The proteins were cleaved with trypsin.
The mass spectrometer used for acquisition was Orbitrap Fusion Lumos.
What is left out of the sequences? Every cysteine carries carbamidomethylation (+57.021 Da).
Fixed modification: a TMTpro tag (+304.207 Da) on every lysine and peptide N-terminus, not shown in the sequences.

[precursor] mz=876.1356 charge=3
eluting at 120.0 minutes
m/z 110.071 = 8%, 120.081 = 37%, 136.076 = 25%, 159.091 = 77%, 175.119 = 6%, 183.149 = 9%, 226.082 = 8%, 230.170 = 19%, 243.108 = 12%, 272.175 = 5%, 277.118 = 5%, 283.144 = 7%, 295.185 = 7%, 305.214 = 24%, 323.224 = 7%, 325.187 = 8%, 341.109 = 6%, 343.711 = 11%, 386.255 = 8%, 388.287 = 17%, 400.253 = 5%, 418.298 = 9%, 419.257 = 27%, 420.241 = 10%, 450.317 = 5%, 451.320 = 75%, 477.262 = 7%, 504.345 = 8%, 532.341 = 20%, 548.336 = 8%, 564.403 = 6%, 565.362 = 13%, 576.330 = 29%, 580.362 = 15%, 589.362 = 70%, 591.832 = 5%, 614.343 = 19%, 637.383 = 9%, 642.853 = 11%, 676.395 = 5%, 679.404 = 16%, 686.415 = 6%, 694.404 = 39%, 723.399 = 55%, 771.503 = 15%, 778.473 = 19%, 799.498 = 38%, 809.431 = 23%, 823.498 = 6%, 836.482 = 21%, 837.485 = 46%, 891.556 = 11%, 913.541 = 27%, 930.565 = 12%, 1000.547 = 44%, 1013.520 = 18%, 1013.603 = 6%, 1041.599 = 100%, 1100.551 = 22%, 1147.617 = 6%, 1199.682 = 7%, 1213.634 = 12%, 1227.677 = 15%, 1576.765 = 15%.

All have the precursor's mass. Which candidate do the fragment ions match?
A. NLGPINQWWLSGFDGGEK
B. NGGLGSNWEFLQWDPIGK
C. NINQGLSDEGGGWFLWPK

A (NLGPINQWWLSGFDGGEK).

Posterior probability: 0.99
Matched peaks: 1041.60 is b7, 159.09 is imm W, 451.32 is y1, 589.36 is b3, 694.40 is y4, 799.50 is b5, 120.08 is imm F, 913.54 is b6, 419.26 is b1, 305.21 is tag ion, 809.43 is y5, 1100.55 is y8, 532.34 is b2, 1013.52 is y7, 580.36 is y2, 771.50 is a5, 1227.68 is b8, 243.11 is internal NQ, 1213.63 is y9, 637.38 is y3, 504.35 is a2, 325.19 is internal PIN, 1199.68 is a8, 686.42 is b4, 1013.60 is a7, 676.40 is y4-H2O
Another precursor seems to contribute: DGVFLYFEDNAGVIVNNK (3+, m/z 874.81): 477.26 is b2, 565.36 is y2, 576.33 is b3, 679.40 is y3, 723.40 is b4, 778.47 is y4, 836.48 is b5, 891.56 is y5